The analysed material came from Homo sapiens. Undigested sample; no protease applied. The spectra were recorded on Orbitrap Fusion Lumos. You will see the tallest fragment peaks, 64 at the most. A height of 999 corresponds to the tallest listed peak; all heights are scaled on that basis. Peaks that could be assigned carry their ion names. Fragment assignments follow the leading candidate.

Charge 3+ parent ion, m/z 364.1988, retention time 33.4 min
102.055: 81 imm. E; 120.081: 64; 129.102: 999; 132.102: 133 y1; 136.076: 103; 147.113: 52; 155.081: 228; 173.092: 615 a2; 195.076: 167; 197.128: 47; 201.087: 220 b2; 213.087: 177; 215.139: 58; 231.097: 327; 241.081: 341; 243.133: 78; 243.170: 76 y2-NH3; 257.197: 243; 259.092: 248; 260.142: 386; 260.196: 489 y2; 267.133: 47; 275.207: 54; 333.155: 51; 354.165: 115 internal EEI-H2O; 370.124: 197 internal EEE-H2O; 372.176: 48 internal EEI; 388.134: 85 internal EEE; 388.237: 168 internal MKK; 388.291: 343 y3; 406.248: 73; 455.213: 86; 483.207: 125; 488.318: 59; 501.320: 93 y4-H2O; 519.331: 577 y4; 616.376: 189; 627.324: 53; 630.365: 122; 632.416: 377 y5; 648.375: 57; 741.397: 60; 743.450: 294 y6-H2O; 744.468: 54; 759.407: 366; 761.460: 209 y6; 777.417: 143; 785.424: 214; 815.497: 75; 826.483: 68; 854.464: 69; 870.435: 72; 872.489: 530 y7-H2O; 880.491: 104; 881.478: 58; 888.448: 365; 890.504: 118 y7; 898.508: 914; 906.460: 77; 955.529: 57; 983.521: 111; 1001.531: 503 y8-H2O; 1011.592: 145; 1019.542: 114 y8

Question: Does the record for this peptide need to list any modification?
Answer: Negative.

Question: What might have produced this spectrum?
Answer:
  AEEEIMKKI [0.99]

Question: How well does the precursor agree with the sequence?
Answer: Theoretical m/z = 364.1986, thus error = +0.5 ppm.